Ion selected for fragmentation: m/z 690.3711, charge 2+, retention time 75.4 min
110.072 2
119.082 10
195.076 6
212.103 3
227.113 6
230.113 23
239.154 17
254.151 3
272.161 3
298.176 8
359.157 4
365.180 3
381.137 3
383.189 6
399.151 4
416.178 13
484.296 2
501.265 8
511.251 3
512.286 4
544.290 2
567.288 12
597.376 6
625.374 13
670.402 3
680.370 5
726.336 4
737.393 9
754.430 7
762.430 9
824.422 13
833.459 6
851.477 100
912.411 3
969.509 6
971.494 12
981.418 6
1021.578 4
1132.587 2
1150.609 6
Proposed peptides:
1) TQEGIPPLGFLHA: 0.99
Mass error: +2.3 ppm; From protein: Ubiquitin carboxyl-terminal hydrolase (SMACR_06800, A0A8S8ZPZ3); Protein positions: 163-175; Species: Sordaria macrospora; Precursor neutral mass: 1378.728 Da
Labelled peaks:
m/z 110.072: imm. H
m/z 212.103: b2-H2O
m/z 227.113: y2
m/z 230.113: b2
m/z 359.157: b3
m/z 399.151: b4-NH3
m/z 416.178: b4
m/z 511.251: b5-H2O
m/z 512.286: internal PPLGF
m/z 544.290: y5
m/z 625.374: internal PPLGFL
m/z 754.430: y7
m/z 851.477: y8
m/z 1021.578: y10
m/z 1150.609: y11

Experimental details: Taxon: Sordaria macrospora. Experimental condition: strain: R19027 (wild type); genotype: wild type; genome: PRJNA391581; material: mycelium; time: 7 days; medium: BMM liquid medium; method: trypsin digestion, pH 8. The proteins had been digested by trypsin.